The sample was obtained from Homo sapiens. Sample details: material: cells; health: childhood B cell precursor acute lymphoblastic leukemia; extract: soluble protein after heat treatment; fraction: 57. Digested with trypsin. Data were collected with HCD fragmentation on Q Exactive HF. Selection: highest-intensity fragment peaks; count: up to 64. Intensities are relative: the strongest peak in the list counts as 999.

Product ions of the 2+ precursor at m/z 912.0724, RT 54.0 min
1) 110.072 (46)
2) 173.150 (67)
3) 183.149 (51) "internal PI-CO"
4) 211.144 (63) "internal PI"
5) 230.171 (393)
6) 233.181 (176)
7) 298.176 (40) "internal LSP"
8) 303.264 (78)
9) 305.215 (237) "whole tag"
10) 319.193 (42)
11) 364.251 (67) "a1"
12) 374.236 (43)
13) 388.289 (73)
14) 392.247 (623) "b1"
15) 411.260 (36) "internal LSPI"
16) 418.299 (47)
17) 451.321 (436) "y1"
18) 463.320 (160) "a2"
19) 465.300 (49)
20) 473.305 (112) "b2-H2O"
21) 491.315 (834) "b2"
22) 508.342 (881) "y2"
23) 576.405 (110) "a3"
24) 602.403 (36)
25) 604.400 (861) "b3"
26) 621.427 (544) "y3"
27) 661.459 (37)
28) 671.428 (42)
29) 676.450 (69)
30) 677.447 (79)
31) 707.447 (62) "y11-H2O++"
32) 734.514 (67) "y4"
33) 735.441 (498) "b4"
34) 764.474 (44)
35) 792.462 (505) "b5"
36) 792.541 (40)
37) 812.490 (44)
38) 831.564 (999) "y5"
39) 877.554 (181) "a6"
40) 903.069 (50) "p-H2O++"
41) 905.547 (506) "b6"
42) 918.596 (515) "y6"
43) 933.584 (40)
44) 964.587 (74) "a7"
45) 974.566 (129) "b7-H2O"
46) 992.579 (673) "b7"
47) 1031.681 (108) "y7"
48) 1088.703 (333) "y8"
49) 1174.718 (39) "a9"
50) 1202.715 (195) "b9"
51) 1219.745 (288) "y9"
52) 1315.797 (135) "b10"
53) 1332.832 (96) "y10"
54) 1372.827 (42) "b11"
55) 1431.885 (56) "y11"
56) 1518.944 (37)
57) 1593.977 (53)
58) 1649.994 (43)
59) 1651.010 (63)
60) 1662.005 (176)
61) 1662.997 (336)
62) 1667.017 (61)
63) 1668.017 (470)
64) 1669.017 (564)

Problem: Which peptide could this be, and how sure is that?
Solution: (+304.21)-SVIMGLSPILGK(+304.21) - near certain

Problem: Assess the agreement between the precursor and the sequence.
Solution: From the calculated m/z, 912.0696, an error of +3.0 ppm follows.